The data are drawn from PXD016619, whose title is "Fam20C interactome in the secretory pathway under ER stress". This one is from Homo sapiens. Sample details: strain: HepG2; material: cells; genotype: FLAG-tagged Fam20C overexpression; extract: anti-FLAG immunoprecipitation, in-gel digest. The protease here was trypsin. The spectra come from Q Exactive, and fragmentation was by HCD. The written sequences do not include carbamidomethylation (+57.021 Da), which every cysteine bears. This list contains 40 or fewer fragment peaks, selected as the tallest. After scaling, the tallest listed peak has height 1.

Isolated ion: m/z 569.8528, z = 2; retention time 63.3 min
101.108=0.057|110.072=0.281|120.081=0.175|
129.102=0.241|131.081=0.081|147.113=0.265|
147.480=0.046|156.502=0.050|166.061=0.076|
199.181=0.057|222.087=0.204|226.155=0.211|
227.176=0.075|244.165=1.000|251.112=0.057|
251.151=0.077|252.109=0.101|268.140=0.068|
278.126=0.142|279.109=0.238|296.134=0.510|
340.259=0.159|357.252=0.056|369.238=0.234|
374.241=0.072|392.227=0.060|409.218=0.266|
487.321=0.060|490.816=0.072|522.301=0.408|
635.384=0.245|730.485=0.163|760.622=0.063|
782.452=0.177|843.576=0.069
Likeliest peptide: KLKWPELPK
ID confidence: strong
Next best: none
Formula: C56H91N13O12; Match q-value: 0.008; Protein: Retinoid-inducible serine carboxypeptidase (SCPEP1, Q9HB40); Species: Homo sapiens; Order not shown by the fragments: K1-E6
Peak labels:
mz,ion
101.108,a1
129.102,y1-H2O
147.113,y1
226.155,y2-H2O
244.165,y2
357.252,y3
782.452,b6